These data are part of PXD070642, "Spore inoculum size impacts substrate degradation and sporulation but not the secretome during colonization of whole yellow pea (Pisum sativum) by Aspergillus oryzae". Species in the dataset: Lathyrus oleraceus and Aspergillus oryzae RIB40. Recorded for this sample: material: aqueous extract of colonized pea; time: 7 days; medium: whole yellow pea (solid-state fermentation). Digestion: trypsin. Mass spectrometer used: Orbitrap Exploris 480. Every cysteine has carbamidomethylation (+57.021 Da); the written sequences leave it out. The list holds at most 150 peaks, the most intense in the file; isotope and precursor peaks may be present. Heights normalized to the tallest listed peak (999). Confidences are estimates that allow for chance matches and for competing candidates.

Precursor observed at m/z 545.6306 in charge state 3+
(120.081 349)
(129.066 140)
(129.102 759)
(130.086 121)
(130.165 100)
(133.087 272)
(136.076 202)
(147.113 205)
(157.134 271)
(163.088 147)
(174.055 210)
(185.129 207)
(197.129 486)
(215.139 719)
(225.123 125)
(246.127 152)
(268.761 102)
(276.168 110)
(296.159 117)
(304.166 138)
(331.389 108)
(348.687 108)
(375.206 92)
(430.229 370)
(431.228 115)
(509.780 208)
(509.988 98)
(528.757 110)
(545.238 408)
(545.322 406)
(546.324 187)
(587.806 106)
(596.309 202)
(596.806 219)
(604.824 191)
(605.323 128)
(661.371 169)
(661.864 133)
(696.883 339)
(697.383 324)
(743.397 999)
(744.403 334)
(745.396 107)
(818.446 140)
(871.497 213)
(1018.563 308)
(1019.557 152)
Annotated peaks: 147.113 y1 +K | 743.397 y6 | 871.497 y7 +K | 1018.563 y8 +F | 509.780 y8 2+ | 604.824 y9 2+ +W(kyn) | 661.371 y10 2+ +L | 696.883 y11 2+ +A | 129.102 y1-H2O | 130.086 y1-NH3 | 596.309 y9-NH3 2+ | 225.123 b2-H2O | 296.159 b3-H2O | 215.139 a2 | 157.134 int(IA-CO) | 185.129 int(IA) | 304.166 int(LW(kyn)) | 375.206 int(ALW(kyn)) | 120.081 imm F | 596.806 y9-NH3 2+ M+1 | 605.323 y9 2+ M+1 | 697.383 y11 2+ M+1 | 744.403 y6 M+1 | 1019.557 y8 M+1
Ranking:
- EIALW(kyn)FKPEELQK | high
PTMs: oxidation to kynurenine on W5; Share of listed intensity explained: 61%; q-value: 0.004; Observed mass: 1633.870 Da; Order not shown by the fragments: E1-I2, P8-Q12